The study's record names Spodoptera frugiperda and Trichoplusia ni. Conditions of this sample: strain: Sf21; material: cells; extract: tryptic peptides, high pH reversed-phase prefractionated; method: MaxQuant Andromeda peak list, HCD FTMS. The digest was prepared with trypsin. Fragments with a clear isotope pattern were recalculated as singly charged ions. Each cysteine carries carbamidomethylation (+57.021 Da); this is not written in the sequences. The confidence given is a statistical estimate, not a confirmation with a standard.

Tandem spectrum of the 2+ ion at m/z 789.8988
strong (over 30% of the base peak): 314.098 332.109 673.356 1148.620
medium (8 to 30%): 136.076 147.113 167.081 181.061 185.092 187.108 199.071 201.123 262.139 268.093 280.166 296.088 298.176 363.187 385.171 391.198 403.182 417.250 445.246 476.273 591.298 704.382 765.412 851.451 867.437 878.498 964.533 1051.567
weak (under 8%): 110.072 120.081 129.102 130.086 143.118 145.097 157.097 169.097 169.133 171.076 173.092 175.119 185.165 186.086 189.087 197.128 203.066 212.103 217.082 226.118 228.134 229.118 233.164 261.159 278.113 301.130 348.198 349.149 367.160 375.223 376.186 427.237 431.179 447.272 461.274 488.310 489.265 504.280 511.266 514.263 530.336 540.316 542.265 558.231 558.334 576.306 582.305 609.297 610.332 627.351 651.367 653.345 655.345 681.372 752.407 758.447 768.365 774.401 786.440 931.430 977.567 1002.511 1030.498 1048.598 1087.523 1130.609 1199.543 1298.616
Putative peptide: ESDVPSLFIDITDK, near certain
Mods: none
Calculated mass: 1577.7825 Da
Error: +0.4 ppm
Cleavages seen: 12 of 13
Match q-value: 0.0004
Order not shown by the fragments: E1-S2
Peak labels: {"1148.620": "y10", "332.109": "b3", "314.098": "b3-18", "673.356": "internal PSLFID", "851.451": "y7", "591.298": "y5", "445.246": "internal PSLF", "262.139": "y2", "1051.567": "y9", "363.187": "y3", "476.273": "y4", "298.176": "internal PSL", "704.382": "y6", "403.182": "a4", "280.166": "internal PSL-18", "185.092": "internal PS", "964.533": "y8", "199.071": "b2-18", "147.113": "y1", "167.081": "internal PS-18", "201.123": "internal SL", "376.186": "internal FID", "129.102": "y1-18", "157.097": "internal PS-28", "1130.609": "y10-18", "120.081": "imm(F)", "217.082": "b2", "229.118": "internal ID", "189.087": "a2", "130.086": "y1-17", "261.159": "internal LF", "461.274": "internal SLFI", "431.179": "b4", "233.164": "internal LF-28", "169.133": "internal VP-28", "197.128": "internal VP", "203.066": "internal SD"}